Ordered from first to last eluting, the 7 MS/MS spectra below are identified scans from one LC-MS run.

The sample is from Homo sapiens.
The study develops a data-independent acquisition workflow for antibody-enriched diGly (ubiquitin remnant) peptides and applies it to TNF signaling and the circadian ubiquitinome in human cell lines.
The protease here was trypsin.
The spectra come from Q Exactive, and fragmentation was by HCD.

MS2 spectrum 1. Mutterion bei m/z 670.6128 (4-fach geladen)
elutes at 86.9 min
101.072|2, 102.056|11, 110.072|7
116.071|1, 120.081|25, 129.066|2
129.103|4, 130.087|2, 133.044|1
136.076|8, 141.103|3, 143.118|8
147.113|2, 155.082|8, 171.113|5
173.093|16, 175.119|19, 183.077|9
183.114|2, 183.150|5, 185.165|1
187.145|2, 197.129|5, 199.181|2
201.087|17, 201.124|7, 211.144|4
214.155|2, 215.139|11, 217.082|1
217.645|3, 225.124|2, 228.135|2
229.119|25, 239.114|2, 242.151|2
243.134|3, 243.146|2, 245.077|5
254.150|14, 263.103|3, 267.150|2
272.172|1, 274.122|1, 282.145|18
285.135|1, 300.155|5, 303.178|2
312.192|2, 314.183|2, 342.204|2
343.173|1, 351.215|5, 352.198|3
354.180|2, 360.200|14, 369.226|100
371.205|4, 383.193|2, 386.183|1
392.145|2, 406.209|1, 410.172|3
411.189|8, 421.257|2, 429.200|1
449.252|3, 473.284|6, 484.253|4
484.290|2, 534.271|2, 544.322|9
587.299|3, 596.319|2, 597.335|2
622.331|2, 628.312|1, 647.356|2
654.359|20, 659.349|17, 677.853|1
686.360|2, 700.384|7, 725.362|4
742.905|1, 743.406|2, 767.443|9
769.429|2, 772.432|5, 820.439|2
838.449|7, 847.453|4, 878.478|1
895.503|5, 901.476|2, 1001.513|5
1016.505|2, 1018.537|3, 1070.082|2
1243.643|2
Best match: EAVELPLTHFELYK(gg)QIGIDPPR
Confidence: high
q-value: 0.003; Measured neutral mass: 2678.422 Da
Annotated peaks:
- 101.072: imm. Q
- 102.056: a1
- 110.072: imm. H
- 120.081: imm. F
- 136.076: imm. Y
- 143.118: internal AV-CO
- 171.113: internal AV
- 173.093: a2
- 175.119: y1
- 183.077: b2-H2O
- 183.150: internal LP-CO
- 187.145: internal LT-CO
- 197.129: internal LT-H2O
- 201.087: b2
- 201.124: internal VE-CO
- 211.144: internal LP
- 214.155: internal QI-CO
- 215.139: internal LT
- 225.124: internal EL-H2O
- 229.119: internal VE
- 239.114: internal TH
- 242.151: internal QI
- 243.134: internal EL
- 272.172: y2
- 282.145: b3-H2O
- 285.135: internal HF
- 300.155: b3
- 312.192: internal PLT
- 342.204: internal VEL
- 351.215: y3-H2O
- 352.198: y3-NH3
- 369.226: y3
- 371.205: internal K(gg)Q
- 383.193: internal GIDP
- 386.183: internal THF
- 406.209: internal YK(gg)
- 411.189: b4-H2O
- 429.200: b4
- 449.252: internal PLTH
- 484.253: y4
- 484.290: internal K(gg)QI
- 534.271: internal YK(gg)Q
- 596.319: internal PLTHF
- 597.335: y5
- 647.356: internal LYK(gg)Q
- 654.359: y6
- 725.362: internal PLTHFE
- 767.443: y7
- 878.478: y8-NH3
- 895.503: y8

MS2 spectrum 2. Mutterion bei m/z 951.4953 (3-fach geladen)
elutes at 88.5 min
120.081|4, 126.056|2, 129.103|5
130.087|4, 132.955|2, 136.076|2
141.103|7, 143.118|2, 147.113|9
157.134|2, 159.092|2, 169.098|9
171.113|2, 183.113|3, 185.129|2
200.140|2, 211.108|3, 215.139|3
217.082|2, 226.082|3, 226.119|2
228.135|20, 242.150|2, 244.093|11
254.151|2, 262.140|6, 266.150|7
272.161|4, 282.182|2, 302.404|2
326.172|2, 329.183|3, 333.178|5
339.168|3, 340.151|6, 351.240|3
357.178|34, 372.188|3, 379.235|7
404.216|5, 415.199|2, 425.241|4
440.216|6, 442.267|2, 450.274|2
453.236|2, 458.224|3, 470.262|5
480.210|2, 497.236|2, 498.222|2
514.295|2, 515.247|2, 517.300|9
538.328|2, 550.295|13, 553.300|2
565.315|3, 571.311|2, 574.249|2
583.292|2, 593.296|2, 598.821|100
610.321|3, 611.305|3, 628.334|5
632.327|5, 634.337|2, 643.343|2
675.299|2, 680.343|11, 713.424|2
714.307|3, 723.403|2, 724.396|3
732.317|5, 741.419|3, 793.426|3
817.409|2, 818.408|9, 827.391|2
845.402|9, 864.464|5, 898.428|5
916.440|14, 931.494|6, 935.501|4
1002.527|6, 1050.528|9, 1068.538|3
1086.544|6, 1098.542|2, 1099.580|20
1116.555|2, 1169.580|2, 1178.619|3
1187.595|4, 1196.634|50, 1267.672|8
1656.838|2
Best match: INELTGIK(gg)ESDTGLAPPALWDLAADK
Confidence: high
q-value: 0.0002; Measured neutral mass: 2851.464 Da
Annotated peaks:
- 129.103: y1-H2O
- 130.087: y1-NH3
- 141.103: internal AP-CO
- 143.118: internal GI-CO
- 147.113: y1
- 157.134: internal LA-CO
- 159.092: imm. W
- 169.098: internal AP
- 171.113: internal GI
- 185.129: internal LA
- 200.140: a2
- 211.108: b2-NH3
- 215.139: internal LT
- 217.082: internal ES
- 226.082: internal NE-H2O
- 228.135: b2
- 242.150: internal GLA
- 244.093: internal NE
- 254.151: internal LTG-H2O
- 262.140: y2
- 266.150: internal APP
- 272.161: internal LTG
- 282.182: internal LAP
- 329.183: a3
- 333.178: y3
- 339.168: b3-H2O
- 340.151: b3-NH3
- 357.178: b3
- 372.188: internal K(gg)E
- 379.235: internal LAPP
- 404.216: y4
- 415.199: internal LWD
- 442.267: a4
- 453.236: b4-NH3
- 458.224: internal NELT
- 470.262: b4
- 517.300: y5
- 550.295: y10++
- 553.300: b5-H2O
- 565.315: internal PPALW
- 571.311: b5
- 574.249: internal K(gg)ESD
- 583.292: internal PALWD
- 598.821: y11++
- 610.321: b6-H2O
- 611.305: b6-NH3
- 628.334: b6
- 632.327: y6
- 634.337: y12++
- 680.343: internal PPALWD
- 713.424: a7
- 723.403: b7-H2O
- 724.396: b7-NH3
- 741.419: b7
- 818.408: y7
- 931.494: y8
- 1002.527: y9
- 1099.580: y10
- 1178.619: y11-H2O
- 1196.634: y11
- 1267.672: y12
- 1656.838: b15

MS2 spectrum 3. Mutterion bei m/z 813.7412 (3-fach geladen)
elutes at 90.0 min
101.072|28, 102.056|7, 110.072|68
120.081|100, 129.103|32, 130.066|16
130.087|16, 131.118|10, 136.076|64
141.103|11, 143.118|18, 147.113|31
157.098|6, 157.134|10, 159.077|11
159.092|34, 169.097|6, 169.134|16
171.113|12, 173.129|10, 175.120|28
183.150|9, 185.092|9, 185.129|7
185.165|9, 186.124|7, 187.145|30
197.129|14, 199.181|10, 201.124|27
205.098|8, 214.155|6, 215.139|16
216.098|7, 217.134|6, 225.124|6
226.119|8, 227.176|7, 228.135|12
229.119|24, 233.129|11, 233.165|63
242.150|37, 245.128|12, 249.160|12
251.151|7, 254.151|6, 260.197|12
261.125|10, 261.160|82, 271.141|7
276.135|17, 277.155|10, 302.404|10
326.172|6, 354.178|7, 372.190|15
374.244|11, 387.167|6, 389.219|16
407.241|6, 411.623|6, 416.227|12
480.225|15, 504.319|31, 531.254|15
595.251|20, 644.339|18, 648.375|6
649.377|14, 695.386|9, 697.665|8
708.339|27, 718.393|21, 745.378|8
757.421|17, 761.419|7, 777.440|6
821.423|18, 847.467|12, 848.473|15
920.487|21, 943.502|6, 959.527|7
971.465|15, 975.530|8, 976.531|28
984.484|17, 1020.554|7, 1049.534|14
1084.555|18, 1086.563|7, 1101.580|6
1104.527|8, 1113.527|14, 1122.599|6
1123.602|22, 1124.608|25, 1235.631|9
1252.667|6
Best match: YPLHAIM(ox)EIK(gg)EYLIDM(ox)ASR
Confidence: high
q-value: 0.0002; Measured neutral mass: 2438.202 Da
Annotated peaks:
- 102.056: imm. E
- 110.072: imm. H
- 136.076: imm. Y
- 175.120: y1
- 233.129: a2
- 245.128: y2-NH3
- 261.125: b2
- 416.227: y4-CH4SO
- 480.225: y4
- 531.254: y5-CH4SO
- 595.251: y5
- 644.339: y6-CH4SO
- 695.386: b6
- 708.339: y6
- 757.421: y7-CH4SO
- 821.423: y7
- 920.487: y8-CH4SO
- 971.465: b8
- 984.484: y8
- 1020.554: b9-CH4SO
- 1049.534: y9-CH4SO
- 1084.555: b9
- 1113.527: y9

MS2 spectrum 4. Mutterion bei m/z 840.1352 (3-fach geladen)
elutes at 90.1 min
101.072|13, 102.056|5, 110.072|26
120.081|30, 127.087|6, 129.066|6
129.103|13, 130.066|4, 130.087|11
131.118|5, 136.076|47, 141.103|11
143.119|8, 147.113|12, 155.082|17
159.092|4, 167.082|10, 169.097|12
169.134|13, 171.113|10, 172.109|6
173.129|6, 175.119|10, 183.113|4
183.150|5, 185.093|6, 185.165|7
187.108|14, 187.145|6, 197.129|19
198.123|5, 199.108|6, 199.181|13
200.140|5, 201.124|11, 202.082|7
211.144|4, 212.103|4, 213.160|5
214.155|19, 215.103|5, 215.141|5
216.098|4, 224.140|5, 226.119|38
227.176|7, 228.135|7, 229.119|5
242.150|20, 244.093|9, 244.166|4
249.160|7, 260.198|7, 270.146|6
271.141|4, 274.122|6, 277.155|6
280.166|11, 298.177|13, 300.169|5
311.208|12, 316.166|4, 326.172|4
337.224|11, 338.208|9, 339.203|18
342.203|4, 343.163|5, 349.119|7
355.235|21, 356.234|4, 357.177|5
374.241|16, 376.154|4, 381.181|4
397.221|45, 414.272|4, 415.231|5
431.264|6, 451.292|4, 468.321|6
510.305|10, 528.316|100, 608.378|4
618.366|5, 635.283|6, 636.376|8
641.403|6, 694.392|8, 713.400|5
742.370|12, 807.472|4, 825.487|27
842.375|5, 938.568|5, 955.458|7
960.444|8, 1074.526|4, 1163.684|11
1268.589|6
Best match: QILLGPNTGLSGGM(ox)PGALPSLPGK(gg)I
Confidence: fairly high
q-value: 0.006; Measured neutral mass: 2517.384 Da
Annotated peaks:
- 101.072: a1
- 202.082: internal SGG
- 214.155: a2
- 224.140: b2-H2O
- 226.119: internal PGA
- 242.150: b2
- 280.166: internal LPS-H2O
- 298.177: internal LPS
- 337.224: b3-H2O
- 338.208: b3-NH3
- 339.203: internal PGAL
- 349.119: internal SGGM(ox)
- 355.235: b3
- 356.234: y2-H2O
- 374.241: y2
- 397.221: internal PGK(gg)
- 431.264: y3
- 451.292: b4-NH3
- 468.321: b4
- 510.305: y4-H2O
- 528.316: y4
- 641.403: y5
- 694.392: internal PSLPGK(gg)
- 807.472: y7-H2O
- 825.487: y7
- 938.568: y8
- 1163.684: y11

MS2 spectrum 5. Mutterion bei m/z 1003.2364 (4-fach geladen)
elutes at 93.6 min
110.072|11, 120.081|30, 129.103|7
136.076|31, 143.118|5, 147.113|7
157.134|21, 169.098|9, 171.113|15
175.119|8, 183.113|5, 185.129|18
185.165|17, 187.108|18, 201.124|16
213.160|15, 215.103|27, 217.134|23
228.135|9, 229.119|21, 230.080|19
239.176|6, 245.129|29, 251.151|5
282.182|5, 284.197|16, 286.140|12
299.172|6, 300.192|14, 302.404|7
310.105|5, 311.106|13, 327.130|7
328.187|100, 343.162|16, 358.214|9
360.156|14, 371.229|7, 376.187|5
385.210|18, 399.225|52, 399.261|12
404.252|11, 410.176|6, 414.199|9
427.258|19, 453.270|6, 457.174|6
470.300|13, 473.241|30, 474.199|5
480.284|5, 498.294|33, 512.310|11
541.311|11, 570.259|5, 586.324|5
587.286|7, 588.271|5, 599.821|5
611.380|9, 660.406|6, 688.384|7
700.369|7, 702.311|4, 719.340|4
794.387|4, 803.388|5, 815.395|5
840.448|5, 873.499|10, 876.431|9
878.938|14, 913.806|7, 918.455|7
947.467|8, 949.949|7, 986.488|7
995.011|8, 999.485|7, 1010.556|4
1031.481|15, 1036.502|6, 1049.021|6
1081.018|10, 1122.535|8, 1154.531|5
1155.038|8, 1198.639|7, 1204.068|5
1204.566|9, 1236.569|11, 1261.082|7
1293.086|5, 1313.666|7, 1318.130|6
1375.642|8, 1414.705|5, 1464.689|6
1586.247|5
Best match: VDIVAINDPFIDLNYM(ox)VYM(ox)FQYDSTHGKFHGTVK
Confidence: high
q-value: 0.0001; Measured neutral mass: 4008.916 Da
Annotated peaks:
- 110.072: imm. H
- 120.081: imm. F
- 129.103: y1-H2O
- 136.076: imm. Y
- 147.113: y1
- 187.108: a2
- 215.103: b2
- 284.197: internal IVA
- 299.172: internal AIN
- 300.192: a3
- 327.130: internal NDP
- 328.187: b3
- 343.162: internal IND
- 358.214: internal PFI
- 360.156: internal DPF
- 376.187: internal FID
- 399.225: internal DIVA
- 399.261: a4
- 404.252: y4
- 410.176: internal YM(ox)V
- 414.199: internal AIND
- 427.258: b4
- 470.300: a5
- 473.241: internal DPFI
- 474.199: internal NDPF
- 480.284: b5-H2O
- 498.294: b5
- 541.311: y5
- 586.324: internal PFIDL
- 599.821: y11++
- 611.380: b6
- 688.384: y6
- 700.369: internal PFIDLN
- 794.387: y14-NH3++
- 840.448: b8
- 873.499: y8
- 876.431: y15++
- 949.949: y16++
- 999.485: y17-CH4SO++
- 1010.556: y9
- 1031.481: y17++
- 1049.021: y18-CH4SO++
- 1081.018: y18++
- 1122.535: y19-CH4SO++
- 1154.531: y19++
- 1155.038: y19++ isotope
- 1198.639: y11
- 1261.082: y21-CH4SO++
- 1293.086: y21++
- 1313.666: y12

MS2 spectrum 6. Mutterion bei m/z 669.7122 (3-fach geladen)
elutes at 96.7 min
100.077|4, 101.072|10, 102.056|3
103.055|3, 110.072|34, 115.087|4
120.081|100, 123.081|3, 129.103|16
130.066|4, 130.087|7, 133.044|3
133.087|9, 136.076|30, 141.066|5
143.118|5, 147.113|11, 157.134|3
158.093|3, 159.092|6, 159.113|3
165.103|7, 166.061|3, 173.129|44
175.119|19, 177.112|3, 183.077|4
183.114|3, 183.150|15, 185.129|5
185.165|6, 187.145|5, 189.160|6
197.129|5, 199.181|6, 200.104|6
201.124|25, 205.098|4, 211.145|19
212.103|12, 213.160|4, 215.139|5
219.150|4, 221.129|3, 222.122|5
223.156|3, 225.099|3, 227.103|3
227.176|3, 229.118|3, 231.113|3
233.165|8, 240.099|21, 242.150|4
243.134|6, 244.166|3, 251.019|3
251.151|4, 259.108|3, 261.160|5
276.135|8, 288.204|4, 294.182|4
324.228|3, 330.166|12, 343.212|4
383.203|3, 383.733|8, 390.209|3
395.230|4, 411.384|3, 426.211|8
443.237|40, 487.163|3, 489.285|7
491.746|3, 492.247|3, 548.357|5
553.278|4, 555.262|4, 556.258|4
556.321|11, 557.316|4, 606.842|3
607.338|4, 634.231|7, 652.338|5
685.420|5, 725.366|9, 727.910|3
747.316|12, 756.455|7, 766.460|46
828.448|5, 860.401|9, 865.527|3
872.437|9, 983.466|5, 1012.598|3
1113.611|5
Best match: SIELFYK(gg)FVPLLPGNR
Confidence: fairly high
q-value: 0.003; Measured neutral mass: 2006.115 Da
Annotated peaks:
- 102.056: imm. E
- 120.081: imm. F
- 136.076: imm. Y
- 158.093: y1-NH3
- 173.129: a2
- 175.119: y1
- 183.114: b2-H2O
- 183.150: internal PL-CO
- 197.129: internal VP
- 199.181: internal LL-CO
- 201.124: b2
- 211.145: internal PL
- 215.139: internal IE-CO
- 222.122: y4++
- 227.176: internal LL
- 233.165: internal LF-CO
- 243.134: internal IE
- 261.160: internal LF
- 324.228: internal PLL
- 330.166: b3
- 383.733: y7++
- 426.211: y4-NH3
- 443.237: y4
- 489.285: internal K(gg)FV
- 553.278: internal FYK(gg)
- 556.321: y5
- 766.460: y7
- 865.527: y8
- 1012.598: y9

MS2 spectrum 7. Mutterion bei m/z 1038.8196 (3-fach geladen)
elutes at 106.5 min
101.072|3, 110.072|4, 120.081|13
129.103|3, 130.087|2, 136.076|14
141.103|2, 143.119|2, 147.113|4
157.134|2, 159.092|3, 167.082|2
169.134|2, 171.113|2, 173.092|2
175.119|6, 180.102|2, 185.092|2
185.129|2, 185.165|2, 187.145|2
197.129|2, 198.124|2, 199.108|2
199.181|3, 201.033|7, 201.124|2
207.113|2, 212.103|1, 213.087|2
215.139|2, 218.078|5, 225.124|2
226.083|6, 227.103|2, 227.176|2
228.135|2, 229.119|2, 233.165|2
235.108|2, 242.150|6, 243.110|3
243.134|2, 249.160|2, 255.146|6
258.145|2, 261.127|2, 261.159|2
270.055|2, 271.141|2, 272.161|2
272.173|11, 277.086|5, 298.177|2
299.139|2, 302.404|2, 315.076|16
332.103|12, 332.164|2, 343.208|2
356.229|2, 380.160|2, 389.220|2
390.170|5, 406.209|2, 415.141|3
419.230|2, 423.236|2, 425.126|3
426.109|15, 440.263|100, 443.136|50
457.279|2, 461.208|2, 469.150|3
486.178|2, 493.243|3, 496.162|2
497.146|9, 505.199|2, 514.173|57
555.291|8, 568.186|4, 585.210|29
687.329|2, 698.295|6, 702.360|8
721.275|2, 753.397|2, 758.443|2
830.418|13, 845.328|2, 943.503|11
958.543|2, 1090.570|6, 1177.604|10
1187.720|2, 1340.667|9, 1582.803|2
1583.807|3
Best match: C(cam)GNQAAIMELDDTLK(gg)YSFLQFDPAPR
Confidence: fairly high
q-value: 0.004; Measured neutral mass: 3113.437 Da
Annotated peaks:
- 101.072: imm. Q
- 120.081: imm. F
- 136.076: imm. Y
- 157.134: internal AI-CO
- 175.119: y1
- 185.092: internal DP-CO
- 185.129: internal AI
- 187.145: internal TL-CO
- 197.129: internal TL-H2O
- 201.124: internal LD-CO
- 207.113: internal SF-CO
- 213.087: internal DP
- 215.139: internal TL
- 225.124: internal EL-H2O
- 229.119: internal LD
- 233.165: internal FL-CO
- 235.108: internal SF
- 242.150: internal LQ
- 243.110: internal NQ
- 243.134: internal EL
- 255.146: y2-NH3
- 261.159: internal FL
- 271.141: internal QAA
- 272.173: y2
- 315.076: b3-NH3
- 332.103: b3
- 343.208: y3
- 356.229: internal LK(gg)
- 389.220: internal FLQ
- 406.209: internal K(gg)Y
- 423.236: y4-NH3
- 440.263: y4
- 443.136: b4-NH3
- 457.279: internal TLK(gg)
- 493.243: internal K(gg)YS
- 514.173: b5-NH3
- 555.291: y5
- 585.210: b6-NH3
- 698.295: b7-NH3
- 702.360: y6
- 830.418: y7
- 943.503: y8
- 1090.570: y9
- 1177.604: y10
- 1340.667: y11
- 1582.803: y12
- 1583.807: y12 isotope